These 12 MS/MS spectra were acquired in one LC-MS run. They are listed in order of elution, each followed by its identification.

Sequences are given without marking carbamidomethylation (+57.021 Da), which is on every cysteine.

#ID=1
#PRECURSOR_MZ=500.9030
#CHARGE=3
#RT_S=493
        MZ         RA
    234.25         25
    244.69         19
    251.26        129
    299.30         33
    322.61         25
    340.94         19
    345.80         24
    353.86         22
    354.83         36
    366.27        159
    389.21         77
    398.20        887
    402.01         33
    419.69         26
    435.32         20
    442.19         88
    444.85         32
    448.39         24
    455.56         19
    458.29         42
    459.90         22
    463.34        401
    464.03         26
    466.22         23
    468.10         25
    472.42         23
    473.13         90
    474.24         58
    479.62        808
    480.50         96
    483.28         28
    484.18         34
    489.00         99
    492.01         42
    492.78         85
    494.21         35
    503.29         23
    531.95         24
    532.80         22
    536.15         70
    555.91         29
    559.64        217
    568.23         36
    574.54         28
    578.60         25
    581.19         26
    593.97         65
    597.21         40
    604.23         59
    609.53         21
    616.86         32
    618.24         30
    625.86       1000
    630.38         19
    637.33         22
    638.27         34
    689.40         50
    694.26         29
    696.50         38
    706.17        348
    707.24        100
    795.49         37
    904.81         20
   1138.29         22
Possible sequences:
- IHDQPDPTKM(+15.99)M(+15.99)R (99%)
Mods: oxidation on M10 and oxidation on M11; Formula: C61H101N19O21S2; Matched intensity: 48%
Peak assignments:
795.49	y6
398.20	y6²⁺
625.86	y10²⁺
463.34	y11³⁺
251.26	b2
366.27	b3
353.86	b6²⁺
559.64	y9-H2O²⁺
689.40	b6-NH3

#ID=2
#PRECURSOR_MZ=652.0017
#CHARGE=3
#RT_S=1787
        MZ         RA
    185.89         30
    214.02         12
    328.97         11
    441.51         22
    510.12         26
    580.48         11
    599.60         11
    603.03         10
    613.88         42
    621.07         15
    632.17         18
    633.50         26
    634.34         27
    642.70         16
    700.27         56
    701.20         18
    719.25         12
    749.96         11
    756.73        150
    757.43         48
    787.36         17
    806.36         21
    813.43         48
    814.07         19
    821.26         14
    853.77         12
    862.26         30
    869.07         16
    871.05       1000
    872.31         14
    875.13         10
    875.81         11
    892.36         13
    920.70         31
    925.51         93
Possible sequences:
- NVDIITDEVTHVDREAK (90%)
Mods: none; Formula: C82H136N24O31; Matched intensity: 64%
Peak assignments:
756.73	y13²⁺
813.43	y14²⁺
871.05	y15²⁺
920.70	y16²⁺

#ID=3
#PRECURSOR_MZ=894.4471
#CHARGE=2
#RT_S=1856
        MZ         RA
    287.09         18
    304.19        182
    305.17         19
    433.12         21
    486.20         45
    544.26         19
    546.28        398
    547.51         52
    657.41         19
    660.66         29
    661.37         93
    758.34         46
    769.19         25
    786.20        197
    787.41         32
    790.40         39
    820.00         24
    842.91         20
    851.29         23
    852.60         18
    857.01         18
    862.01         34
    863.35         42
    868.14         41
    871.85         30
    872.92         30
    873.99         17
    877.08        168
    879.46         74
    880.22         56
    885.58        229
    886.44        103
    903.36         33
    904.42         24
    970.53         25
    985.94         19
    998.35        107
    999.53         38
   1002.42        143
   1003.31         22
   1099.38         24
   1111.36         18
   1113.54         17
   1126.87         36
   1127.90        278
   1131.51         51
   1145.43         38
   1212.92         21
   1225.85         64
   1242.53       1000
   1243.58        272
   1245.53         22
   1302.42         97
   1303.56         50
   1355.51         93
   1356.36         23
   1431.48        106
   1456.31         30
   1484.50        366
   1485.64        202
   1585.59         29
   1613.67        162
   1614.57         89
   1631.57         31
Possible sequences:
- SIREGNEVIEDLEER (99%)
Mods: none; Formula: C73H122N22O30; Matched intensity: 74%
Peak assignments:
304.19	y2
433.12	y3
546.28	y4
661.37	y5
790.40	y6
903.36	y7
1002.42	y8
1131.51	y9
1245.53	y10
1302.42	y11
1431.48	y12
486.20	b4
786.20	b7
998.35	b9
1242.53	b11
1355.51	b12
1484.50	b13
1613.67	b14
287.09	y2-NH3
1113.54	y9-H2O
769.19	b7-NH3
758.34	a7
970.53	a9
885.58	p-H2O²⁺
904.42	y7+i
999.53	b9+i
1003.31	y8+i
1243.58	b11+i
1303.56	y11+i
1356.36	b12+i
1485.64	b13+i
1614.57	b14+i

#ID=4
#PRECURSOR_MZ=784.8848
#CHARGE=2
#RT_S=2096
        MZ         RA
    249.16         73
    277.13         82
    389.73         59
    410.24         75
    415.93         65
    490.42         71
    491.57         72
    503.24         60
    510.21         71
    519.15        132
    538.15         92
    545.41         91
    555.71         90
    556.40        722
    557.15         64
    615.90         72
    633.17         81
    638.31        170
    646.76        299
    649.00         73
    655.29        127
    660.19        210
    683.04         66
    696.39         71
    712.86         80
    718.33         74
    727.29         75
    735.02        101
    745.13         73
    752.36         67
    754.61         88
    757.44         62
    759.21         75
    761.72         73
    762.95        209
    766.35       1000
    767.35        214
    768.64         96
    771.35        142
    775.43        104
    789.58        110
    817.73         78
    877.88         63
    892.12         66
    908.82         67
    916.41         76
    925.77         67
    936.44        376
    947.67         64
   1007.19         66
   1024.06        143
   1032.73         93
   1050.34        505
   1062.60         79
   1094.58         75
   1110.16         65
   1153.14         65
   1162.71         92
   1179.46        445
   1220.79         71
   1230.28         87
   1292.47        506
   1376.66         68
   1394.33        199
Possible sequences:
- YIIENFEDEQIR (99%)
Mods: none; Formula: C70H105N17O24; Matched intensity: 37%
Peak assignments:
545.41	y4
660.19	y5
936.44	y7
1050.34	y8
1179.46	y9
1292.47	y10
646.76	y10²⁺
277.13	b2
519.15	b4
633.17	b5
1394.33	b11
771.35	y6-H2O
1007.19	b8-NH3
1376.66	b11-H2O
249.16	a2
752.36	a6

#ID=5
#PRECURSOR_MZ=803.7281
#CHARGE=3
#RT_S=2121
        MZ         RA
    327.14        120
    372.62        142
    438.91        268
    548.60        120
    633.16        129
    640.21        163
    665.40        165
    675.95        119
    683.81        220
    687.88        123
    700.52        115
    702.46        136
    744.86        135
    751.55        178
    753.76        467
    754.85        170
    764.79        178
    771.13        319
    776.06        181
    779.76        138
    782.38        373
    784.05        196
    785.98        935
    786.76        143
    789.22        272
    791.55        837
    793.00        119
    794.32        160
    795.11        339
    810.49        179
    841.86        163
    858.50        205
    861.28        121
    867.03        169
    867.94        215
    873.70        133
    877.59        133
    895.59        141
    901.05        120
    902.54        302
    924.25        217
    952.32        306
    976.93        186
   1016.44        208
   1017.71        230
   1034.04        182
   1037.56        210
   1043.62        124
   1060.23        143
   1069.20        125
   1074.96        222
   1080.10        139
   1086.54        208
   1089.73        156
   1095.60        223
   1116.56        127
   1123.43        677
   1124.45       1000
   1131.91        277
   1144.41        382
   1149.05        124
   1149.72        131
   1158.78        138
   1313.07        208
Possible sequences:
- SMGVSTIINGGQTM(+15.99)NPSTEDILK (90%)
Mods: oxidation on M14; Formula: C99H169N27O38S2; Matched intensity: 15%
Peak assignments:
902.54	y8
1016.44	y9
633.16	y11²⁺
753.76	y14²⁺
924.25	y17²⁺
789.22	b8
1131.91	b22²⁺
952.32	b19-H2O²⁺

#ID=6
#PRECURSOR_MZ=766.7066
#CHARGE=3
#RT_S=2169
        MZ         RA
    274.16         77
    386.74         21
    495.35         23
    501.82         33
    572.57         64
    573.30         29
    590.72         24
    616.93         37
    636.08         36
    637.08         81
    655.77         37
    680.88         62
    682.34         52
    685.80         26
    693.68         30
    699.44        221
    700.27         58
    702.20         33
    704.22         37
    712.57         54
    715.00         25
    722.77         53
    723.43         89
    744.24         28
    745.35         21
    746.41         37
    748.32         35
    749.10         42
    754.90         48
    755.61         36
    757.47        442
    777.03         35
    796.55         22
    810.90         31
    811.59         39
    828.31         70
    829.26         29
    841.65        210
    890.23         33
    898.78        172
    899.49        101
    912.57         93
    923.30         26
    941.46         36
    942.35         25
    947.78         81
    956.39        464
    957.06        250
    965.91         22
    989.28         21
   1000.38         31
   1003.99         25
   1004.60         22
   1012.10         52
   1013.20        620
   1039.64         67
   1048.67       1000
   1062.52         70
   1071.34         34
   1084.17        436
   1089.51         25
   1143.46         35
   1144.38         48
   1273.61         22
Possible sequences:
- MAALDDEELRELTESYKER (99%)
Mods: none; Formula: C96H156N26O37S; Matched intensity: 63%
Peak assignments:
682.34	y5
811.59	y6
912.57	y7
712.57	y11²⁺
777.03	y12²⁺
841.65	y13²⁺
898.78	y14²⁺
956.39	y15²⁺
1013.20	y16²⁺
1048.67	y17²⁺
699.44	y17³⁺
1084.17	y18²⁺
723.43	y18³⁺
274.16	b3
746.41	b7
1273.61	b11
637.08	b11²⁺
1062.52	b18²⁺
947.78	y15-H2O²⁺ or y15-NH3²⁺

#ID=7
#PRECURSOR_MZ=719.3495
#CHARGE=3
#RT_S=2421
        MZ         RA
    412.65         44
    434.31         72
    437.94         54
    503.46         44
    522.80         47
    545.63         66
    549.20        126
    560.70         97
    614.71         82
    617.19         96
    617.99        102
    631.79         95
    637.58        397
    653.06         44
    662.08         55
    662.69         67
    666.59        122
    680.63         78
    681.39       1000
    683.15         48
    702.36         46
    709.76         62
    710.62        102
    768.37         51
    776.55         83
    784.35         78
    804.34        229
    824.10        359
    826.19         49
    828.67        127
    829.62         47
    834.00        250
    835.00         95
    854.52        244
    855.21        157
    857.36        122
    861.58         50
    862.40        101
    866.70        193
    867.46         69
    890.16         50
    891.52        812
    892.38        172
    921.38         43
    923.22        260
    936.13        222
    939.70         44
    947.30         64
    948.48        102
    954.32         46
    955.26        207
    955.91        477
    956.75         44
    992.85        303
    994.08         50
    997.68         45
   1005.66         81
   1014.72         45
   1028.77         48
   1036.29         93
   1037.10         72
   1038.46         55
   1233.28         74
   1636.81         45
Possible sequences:
- DMKDVERVFIVCDDGMVK (99%)
Mods: only the fixed ones; Formula: C91H150N24O30S3; Matched intensity: 52%
Peak assignments:
434.31	y4
549.20	y5
824.10	y7
412.65	y7²⁺
923.22	y8
1036.29	y9
784.35	y13²⁺
834.00	y14²⁺
891.52	y15²⁺
681.39	y17³⁺
560.70	b9²⁺
617.19	b10²⁺
666.59	b11²⁺
804.34	b13²⁺
890.16	b15²⁺
1005.66	b17²⁺
857.36	b7-NH3
637.58	y16³⁺ or b16³⁺
955.26	y16²⁺ or b8-H2O
1037.10	y9+i

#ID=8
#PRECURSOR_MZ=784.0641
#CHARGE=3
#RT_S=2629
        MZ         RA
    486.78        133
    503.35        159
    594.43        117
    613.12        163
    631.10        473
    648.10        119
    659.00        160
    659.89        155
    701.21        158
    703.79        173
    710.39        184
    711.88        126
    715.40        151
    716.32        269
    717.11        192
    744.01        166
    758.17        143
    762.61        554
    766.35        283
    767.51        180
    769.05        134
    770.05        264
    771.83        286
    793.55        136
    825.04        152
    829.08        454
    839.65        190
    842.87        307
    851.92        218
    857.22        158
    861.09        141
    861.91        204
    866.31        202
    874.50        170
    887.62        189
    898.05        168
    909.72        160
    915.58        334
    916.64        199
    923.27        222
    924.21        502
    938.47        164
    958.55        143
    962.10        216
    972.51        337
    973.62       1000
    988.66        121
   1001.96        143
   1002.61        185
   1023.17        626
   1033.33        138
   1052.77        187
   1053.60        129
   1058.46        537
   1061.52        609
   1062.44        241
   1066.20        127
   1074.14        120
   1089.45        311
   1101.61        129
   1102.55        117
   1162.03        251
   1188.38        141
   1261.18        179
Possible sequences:
- NIFMAADQAAEVSDADVVVVASK (99%)
Mods: none; Formula: C101H164N26O36S; Matched intensity: 33%
Peak assignments:
701.21	y7
1089.45	y11
1188.38	y12
659.00	y13²⁺
851.92	y17²⁺
1061.52	y21²⁺
648.10	b6
962.10	b9
1033.33	b10
1261.18	b12
631.10	b12²⁺
825.04	b16²⁺
924.21	b18²⁺
973.62	b19²⁺
1023.17	b20²⁺

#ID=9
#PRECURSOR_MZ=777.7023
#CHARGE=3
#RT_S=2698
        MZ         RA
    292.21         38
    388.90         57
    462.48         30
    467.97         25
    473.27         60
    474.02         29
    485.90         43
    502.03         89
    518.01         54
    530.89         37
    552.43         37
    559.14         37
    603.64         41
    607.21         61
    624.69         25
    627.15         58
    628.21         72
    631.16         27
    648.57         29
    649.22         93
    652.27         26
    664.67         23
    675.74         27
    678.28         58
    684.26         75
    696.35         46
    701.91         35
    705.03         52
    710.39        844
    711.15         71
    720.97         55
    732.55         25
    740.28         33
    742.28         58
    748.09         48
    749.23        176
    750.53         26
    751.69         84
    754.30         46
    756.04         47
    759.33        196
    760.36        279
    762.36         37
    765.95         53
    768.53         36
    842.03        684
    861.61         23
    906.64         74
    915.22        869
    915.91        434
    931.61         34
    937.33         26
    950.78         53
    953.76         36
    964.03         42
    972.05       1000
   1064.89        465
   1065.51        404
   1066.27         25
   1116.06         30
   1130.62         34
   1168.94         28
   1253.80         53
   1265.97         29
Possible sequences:
- AMWLFYEHPESDFFGAKQK (99%)
Mods: none; Formula: C111H151N25O29S; Matched intensity: 60%
Peak assignments:
678.28	y6
627.15	y11²⁺
760.36	y13²⁺
842.03	y14²⁺
915.22	y15²⁺
972.05	y16²⁺
1064.89	y17²⁺
710.39	y17³⁺
1130.62	y18²⁺
388.90	b3
502.03	b4
649.22	b5
631.16	b5-H2O
751.69	y13-NH3²⁺ or y13-H2O²⁺

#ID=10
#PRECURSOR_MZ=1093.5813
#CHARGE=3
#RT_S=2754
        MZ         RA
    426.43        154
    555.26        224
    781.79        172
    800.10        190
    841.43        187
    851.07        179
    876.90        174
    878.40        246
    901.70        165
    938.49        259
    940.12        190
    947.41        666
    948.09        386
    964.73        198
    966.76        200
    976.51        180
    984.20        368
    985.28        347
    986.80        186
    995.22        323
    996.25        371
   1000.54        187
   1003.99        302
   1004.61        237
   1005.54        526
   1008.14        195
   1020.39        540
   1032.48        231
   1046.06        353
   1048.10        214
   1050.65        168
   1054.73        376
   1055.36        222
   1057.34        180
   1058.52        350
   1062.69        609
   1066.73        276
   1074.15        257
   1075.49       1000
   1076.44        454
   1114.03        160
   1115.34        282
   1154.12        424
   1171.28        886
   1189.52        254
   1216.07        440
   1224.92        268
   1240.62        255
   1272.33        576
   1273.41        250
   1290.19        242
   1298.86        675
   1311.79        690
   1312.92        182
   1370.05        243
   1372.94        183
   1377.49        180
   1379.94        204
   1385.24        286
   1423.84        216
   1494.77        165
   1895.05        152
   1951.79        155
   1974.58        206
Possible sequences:
- IIVRVPNEATFAPEENIITGNVAFYGATSGK (90%)
Mods: none; Formula: C148H232N38O46; Matched intensity: 35%
Peak assignments:
1171.28	y12
1272.33	y13
1385.24	y14
984.20	y19²⁺
1020.39	y20²⁺
1240.62	b11
947.41	b17²⁺
1003.99	b18²⁺
1054.73	b19²⁺
1189.52	b22²⁺
1224.92	b23²⁺
1298.86	b24²⁺
1379.94	b25²⁺
1494.77	b28²⁺
938.49	b17-H2O²⁺
1216.07	b23-H2O²⁺
1273.41	y13+i

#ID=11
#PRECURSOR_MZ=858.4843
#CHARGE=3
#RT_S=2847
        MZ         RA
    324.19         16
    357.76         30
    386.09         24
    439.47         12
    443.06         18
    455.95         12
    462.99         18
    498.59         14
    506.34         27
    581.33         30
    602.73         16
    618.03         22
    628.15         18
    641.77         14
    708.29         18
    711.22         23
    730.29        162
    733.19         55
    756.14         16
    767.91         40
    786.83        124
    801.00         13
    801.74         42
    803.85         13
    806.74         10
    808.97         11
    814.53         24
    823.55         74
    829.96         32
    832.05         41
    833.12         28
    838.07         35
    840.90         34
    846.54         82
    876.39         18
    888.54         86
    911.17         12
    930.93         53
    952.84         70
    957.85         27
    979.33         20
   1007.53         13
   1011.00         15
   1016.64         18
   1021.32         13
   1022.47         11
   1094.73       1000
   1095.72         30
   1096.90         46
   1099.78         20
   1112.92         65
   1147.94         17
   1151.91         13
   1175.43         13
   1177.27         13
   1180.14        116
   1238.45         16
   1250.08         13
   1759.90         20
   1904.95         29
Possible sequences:
- NTGLPWELGLAEAHQTLVLNKLR (90%)
Mods: none; Formula: C116H189N33O33; Matched intensity: 56%
Peak assignments:
711.22	y12²⁺
832.05	y15²⁺
888.54	y16²⁺
1904.95	y17
1094.73	y19²⁺
730.29	y19³⁺
767.91	y20³⁺
1180.14	y21²⁺
786.83	y21³⁺
386.09	b4

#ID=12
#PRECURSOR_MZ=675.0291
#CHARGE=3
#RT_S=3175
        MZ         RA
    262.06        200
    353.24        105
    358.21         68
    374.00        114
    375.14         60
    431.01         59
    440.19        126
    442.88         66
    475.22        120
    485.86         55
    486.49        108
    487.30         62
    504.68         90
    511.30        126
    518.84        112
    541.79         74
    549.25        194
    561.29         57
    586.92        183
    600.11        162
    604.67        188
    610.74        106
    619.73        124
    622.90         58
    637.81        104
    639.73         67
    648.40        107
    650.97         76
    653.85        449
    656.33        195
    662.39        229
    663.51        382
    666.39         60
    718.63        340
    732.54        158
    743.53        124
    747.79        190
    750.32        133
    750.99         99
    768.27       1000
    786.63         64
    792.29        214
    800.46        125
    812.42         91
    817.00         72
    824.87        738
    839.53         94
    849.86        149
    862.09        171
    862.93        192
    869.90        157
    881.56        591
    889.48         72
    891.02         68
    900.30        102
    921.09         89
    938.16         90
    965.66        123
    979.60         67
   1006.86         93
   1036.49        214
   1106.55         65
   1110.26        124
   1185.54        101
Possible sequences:
- M(+15.99)NLLSTLLDNAAYNVARK (99%)
Mods: oxidation on M1; Formula: C87H147N25O28S; Matched intensity: 32%
Peak assignments:
374.00	y3
750.32	y6
561.29	y10²⁺
768.27	y14²⁺
824.87	y15²⁺
881.56	y16²⁺
262.06	b2
718.63	b13²⁺
358.21	b3-NH3

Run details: The material is from Trichococcus patagoniensis. The protease here was trypsin. Peptides were fragmented with CID and the spectra were recorded on LTQ Orbitrap. MS2 resolution: low (0.5 m/z tolerance).